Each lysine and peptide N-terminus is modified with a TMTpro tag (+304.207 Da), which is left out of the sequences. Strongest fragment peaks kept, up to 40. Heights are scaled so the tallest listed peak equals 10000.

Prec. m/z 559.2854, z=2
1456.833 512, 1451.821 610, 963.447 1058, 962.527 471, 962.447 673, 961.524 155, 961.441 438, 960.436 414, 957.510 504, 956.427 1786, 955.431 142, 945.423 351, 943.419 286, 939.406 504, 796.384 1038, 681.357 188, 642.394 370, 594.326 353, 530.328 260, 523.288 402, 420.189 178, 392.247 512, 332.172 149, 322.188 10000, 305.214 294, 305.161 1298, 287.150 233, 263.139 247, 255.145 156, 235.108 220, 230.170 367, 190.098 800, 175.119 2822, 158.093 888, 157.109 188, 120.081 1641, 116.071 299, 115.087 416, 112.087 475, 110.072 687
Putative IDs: {"SMASDFR": "99%"}
Mods: only the fixed ones
Molecular formula: C41[13C]7H77N11[15N]2O15S
Calculated monoisotopic mass: 1116.5558 Da
Precursor error: +0.4 ppm
Intensity explained: 63%
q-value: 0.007
From protein: Sorbin and SH3 domain-containing protein 2 (SORBS2, O94875)
Protein positions: 248-254
Species: Homo sapiens
Measured neutral mass: 1116.556 Da
Peptide ends: one end was not made by the enzyme
Stretches of unproven order: none
Fragment matches: 112.087 R-NH3 immonium; 120.081 F immonium; 157.109 y(1)-H2O+; 158.093 y(1)-NH3+; 175.119 y(1)+; 305.161 y(2)-NH3+; 305.214 cleaved tag; 322.188 y(2)+; 392.247 b(1)+; 420.189 y(3)-NH3+; 523.288 b(2)+; 594.326 b(3)+; 681.357 b(4)+; 796.384 b(5)+

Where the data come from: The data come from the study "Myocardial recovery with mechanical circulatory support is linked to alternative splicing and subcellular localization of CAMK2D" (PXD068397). The sample comes from Homo sapiens. Proteolysis: trypsin. Spectrometer: Q Exactive HF-X. The software merged each recognised isotope cluster into one peak at charge 1.